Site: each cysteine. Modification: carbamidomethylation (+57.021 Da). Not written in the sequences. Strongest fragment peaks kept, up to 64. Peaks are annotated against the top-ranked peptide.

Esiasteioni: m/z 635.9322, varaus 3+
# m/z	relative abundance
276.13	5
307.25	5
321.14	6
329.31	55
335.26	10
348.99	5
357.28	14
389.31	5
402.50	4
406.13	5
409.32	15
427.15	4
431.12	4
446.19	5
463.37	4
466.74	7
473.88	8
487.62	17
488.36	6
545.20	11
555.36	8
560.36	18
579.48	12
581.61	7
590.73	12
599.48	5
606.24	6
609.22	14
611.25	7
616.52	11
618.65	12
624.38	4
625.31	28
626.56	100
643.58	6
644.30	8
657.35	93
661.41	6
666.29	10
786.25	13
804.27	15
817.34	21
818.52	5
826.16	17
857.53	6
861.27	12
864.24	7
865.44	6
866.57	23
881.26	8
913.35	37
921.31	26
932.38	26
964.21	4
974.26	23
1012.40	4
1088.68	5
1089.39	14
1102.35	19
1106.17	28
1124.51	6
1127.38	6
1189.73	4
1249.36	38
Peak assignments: 335.26 y2 +CR, 560.36 y4 +PQ, 657.35 y5 +P, 329.31 y5(2+), 817.34 y6 +C, 409.32 y6(2+), 932.38 y7 +D, 466.74 y7(2+), 1102.35 y9 +GI, 644.30 b7, 804.27 b8 +C, 861.27 b9 +G, 974.26 b10 +I, 487.62 b10(2+), 1089.39 b11 +D, 1249.36 b12 +C, 625.31 b12(2+), 866.57 b16(2+), 446.19 y3-NH3, 545.20 b6 or b11(2+), 818.52 y6+i
Matches:
1. VCGGGNVCGIDCPPQCR | 99%
Molecular formula: C73H120N26O26S4 | Calculated monoisotopic mass: 1904.7750 Da | Mass error: -0.1 ppm | Explained intensity: 49% | Cleavages seen: 9 of 16 | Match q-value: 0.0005 | Protein match: Spider silk-constituting element SpiCE-NMa2A5 (SpiCE-NMa2A5, A0A8X6USZ9) | Species: Nephila pilipes | Termini: one end was not made by the enzyme | Order taken from the database: V1-V7, P14-Q15

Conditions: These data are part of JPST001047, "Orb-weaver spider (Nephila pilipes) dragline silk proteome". Species of origin: Nephila pilipes. The sample: material: dragline silk. Enzymatic digestion was performed using trypsin. Run on LTQ Orbitrap. Fragments were measured at unit resolution, so match them within 0.5 m/z.